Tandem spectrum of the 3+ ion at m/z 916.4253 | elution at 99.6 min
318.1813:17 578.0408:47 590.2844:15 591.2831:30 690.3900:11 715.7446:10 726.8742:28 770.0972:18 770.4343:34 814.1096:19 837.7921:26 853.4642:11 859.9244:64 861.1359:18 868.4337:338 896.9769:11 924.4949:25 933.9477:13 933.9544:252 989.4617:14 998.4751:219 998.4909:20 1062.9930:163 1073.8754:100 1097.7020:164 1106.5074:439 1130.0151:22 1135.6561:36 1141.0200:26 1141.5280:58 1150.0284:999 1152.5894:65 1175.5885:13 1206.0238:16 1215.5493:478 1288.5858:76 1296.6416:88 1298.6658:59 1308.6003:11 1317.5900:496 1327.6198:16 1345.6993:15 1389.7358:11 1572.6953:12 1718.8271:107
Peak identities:
y6: 690.39
y7: 853.46
y8: 924.49
y10: 1152.59
y12: 1296.64
y13++: 726.87
y16++: 868.43
y17++: 933.95
y18++: 998.48
y19++: 1062.99
y20++: 1106.51
y21++: 1150.03
y22++: 1215.55
y24++: 1317.59
b3: 318.18
y16-NH3: 1718.83
y16-NH3++: 859.92
y18-H2O++: 989.46
y21-H2O++: 1141.02
y24-H2O++: 1308.60
y21-H2O++ isotope: 1141.53
Best match: IGFMSSEEMPGERGSPMAYGTLFPR (almost certain, 99%)
Intensity explained: 83% | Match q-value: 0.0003 | Neutral mass: 2746.254 Da

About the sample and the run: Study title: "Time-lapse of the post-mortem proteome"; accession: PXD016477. The sample is from Mus musculus. Sample details: strain: CBB6F1; material: mandible (dentary); genotype: wild type; treatment: post-mortem at 21 °C; time: 24 h post-mortem. Digest: trypsin. Data acquired on Q Exactive.